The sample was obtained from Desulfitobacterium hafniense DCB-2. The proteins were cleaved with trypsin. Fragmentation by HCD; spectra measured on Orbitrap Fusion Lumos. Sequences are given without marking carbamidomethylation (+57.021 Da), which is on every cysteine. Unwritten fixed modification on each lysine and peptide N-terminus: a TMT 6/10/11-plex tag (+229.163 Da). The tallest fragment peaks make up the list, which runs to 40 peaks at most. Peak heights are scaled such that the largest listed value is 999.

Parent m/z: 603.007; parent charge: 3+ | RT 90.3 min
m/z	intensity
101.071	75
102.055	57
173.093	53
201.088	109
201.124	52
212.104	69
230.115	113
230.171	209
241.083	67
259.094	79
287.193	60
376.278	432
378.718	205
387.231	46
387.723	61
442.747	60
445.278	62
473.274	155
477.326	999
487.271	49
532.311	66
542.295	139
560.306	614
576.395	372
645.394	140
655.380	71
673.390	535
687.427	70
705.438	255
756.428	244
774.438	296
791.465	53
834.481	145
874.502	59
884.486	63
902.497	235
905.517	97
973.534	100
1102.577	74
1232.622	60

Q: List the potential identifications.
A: {"GWSLTQAEEVTK": "99%"}

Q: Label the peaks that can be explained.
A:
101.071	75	Q immonium
102.055	57	E immonium
173.093	53	int. AE-CO
201.088	109	int. AE
201.124	52	int. SL
212.104	69	int. TQ-H2O
230.115	113	int. TQ
230.171	209	intact tag
241.083	67	int. EE-H2O
259.094	79	int. EE
287.193	60	b1
376.278	432	y1
378.718	205	n/a
387.231	46	n/a
387.723	61	n/a
442.747	60	n/a
445.278	62	a2
473.274	155	b2
477.326	999	y2
487.271	49	n/a
532.311	66	a3
542.295	139	b3-H2O
560.306	614	b3
576.395	372	y3
645.394	140	a4
655.380	71	b4-H2O
673.390	535	b4
687.427	70	y4-H2O
705.438	255	y4
756.428	244	b5-H2O
774.438	296	b5
791.465	53	n/a
834.481	145	y5
874.502	59	a6
884.486	63	b6-H2O
902.497	235	b6
905.517	97	y6
973.534	100	b7
1102.577	74	b8
1232.622	60	n/a